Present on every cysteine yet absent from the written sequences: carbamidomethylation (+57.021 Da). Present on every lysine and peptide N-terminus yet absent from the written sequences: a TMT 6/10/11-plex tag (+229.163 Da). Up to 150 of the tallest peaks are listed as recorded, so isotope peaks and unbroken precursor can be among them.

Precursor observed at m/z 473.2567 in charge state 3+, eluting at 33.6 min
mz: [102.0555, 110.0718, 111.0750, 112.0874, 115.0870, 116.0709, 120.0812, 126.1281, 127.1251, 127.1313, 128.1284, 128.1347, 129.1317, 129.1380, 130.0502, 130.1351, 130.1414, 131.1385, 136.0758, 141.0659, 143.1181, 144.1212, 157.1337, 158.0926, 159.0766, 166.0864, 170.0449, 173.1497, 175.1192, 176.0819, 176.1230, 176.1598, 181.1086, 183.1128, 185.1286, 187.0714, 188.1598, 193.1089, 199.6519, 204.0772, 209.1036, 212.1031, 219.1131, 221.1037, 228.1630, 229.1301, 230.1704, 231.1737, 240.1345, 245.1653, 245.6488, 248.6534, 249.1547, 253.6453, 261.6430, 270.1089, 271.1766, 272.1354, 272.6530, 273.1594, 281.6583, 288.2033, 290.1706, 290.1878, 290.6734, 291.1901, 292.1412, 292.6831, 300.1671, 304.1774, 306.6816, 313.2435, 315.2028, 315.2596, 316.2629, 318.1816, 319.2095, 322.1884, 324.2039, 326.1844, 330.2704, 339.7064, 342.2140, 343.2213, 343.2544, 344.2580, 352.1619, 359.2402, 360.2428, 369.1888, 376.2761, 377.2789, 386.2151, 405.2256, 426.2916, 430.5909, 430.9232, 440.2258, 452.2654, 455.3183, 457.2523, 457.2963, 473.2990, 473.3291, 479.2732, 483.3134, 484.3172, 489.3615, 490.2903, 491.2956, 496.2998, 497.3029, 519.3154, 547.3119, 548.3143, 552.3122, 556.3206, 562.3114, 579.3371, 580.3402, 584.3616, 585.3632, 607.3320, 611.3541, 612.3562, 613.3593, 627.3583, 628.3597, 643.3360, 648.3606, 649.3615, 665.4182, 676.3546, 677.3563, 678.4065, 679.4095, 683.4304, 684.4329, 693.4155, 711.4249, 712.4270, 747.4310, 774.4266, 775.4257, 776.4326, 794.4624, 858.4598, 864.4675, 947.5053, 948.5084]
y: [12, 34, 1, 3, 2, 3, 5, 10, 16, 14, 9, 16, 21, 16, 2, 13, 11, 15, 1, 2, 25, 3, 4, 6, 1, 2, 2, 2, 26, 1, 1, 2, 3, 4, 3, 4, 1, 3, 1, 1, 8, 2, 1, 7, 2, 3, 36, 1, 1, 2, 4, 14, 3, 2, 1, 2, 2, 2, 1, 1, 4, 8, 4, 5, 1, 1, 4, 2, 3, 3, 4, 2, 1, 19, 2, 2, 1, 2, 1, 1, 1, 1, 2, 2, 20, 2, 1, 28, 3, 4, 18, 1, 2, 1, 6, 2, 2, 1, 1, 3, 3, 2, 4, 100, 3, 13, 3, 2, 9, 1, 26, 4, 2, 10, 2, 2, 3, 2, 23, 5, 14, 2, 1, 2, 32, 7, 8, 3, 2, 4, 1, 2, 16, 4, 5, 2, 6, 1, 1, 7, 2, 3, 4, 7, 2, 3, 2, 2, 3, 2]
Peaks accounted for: 102.0555 (imm E) | 110.0718 (imm H) | 111.0750 (imm H 13C) | 112.0874 (imm R-NH3) | 126.1281 (reporter ion) | 127.1251 (reporter ion) | 127.1313 (reporter ion) | 128.1284 (reporter ion) | 128.1347 (reporter ion) | 129.1317 (reporter ion) | 129.1380 (reporter ion) | 130.1351 (reporter ion) | 130.1414 (reporter ion) | 131.1385 (reporter ion) | 158.0926 (y1-NH3) | 175.1192 (y1) | 176.1230 (y1 13C) | 230.1704 (intact tag) | 231.1737 (intact tag 13C) | 248.6534 (y4++) | 249.1547 (y4++ 13C) | 271.1766 (y2-NH3) | 288.2033 (y2) | 315.2596 (a1) | 316.2629 (a1 13C) | 322.1884 (internal HAL) | 342.2140 (y3-NH3) | 343.2544 (b1) | 344.2580 (b1 13C) | 359.2402 (y3) | 360.2428 (y3 13C) | 426.2916 (b2-CH4SO) | 479.2732 (y4-NH3) | 483.3134 (b3-CH4SO) | 484.3172 (b3-CH4SO 13C) | 490.2903 (b2) | 491.2956 (b2 13C) | 496.2998 (y4) | 497.3029 (y4 13C) | 519.3154 (a3) | 547.3119 (b3) | 548.3143 (b3 13C) | 579.3371 (y5-CH4SO) | 580.3402 (y5-CH4SO 13C) | 612.3562 (b4-CH4SO) | 613.3593 (b4-CH4SO 13C) | 643.3360 (y5) | 648.3606 (a4) | 649.3615 (a4 13C) | 676.3546 (b4) | 677.3563 (b4 13C) | 678.4065 (y6-CH4SO) | 679.4095 (y6-CH4SO 13C) | 711.4249 (b5-CH4SO) | 712.4270 (b5-CH4SO 13C) | 747.4310 (a5) | 775.4257 (b5) | 776.4326 (b5 13C) | 858.4598 (b6-CH4SO) | 864.4675 (y8-CH4SO)
Rank 1: IM(ox)GEVM(ox)HALR
Est. probability: 0.99
Modifications: oxidation on M2 and oxidation on M6 | Monoisotopic mass: 1416.7420 Da | Mass error: +4.4 ppm | Explained intensity: 61% | Cleavages seen: 9 of 9 | Protein match: LIM domain-binding protein 3 (Ldb3, Q9JKS4) | Protein's organism: Mus musculus

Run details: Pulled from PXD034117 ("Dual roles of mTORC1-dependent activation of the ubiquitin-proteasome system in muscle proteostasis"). Origin (species): Mus musculus. Sample details: material: skeletal muscle. The proteins were cleaved with trypsin. The mass spectrometer used for acquisition was Q Exactive HF.